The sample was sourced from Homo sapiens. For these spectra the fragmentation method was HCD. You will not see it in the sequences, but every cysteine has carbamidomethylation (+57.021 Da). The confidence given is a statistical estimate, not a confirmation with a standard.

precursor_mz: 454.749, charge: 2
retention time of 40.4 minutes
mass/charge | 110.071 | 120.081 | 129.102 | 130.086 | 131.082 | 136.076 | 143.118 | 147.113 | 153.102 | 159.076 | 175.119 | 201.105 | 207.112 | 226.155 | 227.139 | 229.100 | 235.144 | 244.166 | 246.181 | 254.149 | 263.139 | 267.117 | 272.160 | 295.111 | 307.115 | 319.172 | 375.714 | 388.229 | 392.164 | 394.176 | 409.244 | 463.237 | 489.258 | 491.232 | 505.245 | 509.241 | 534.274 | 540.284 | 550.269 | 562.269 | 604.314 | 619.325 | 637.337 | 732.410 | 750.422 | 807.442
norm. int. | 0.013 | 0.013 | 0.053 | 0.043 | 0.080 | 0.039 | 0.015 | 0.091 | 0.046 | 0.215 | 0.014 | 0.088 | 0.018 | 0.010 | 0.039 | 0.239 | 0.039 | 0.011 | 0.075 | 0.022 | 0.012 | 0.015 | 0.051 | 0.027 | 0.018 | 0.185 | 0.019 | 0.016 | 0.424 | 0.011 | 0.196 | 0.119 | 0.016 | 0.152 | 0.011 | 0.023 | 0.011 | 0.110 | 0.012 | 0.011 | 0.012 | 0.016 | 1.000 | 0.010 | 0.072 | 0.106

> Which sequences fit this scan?
TGLPMYVK
ID confidence: high

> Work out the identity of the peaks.
129.102 (y1-H2O+); 130.086 (y1-NH3+); 131.082 (a2+); 136.076 (Imm-Y); 147.113 (y1+); 159.076 (b2+); 201.105 (internal PM-CO); 229.100 (internal PM); 235.144 (internal YV-CO); 244.166 (a3+); 246.181 (y2+); 254.149 (b3-H2O+); 263.139 (internal YV); 267.117 (internal MY-CO); 272.160 (b3+); 295.111 (internal MY); 319.172 (y5++); 375.714 (y6++); 392.164 (internal PMY); 409.244 (y3+); 491.232 (internal PMYV); 505.245 (internal LPMY); 540.284 (y4+); 637.337 (y5+); 750.422 (y6+); 807.442 (y7+)

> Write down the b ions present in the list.
b2 and b3.

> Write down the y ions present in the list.
y1, y2, y3, y4, y5, y6 and y7.

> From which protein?
Killer cell lectin-like receptor subfamily G member 2 (KLRG2, A4D1S0), residues 252 to 259.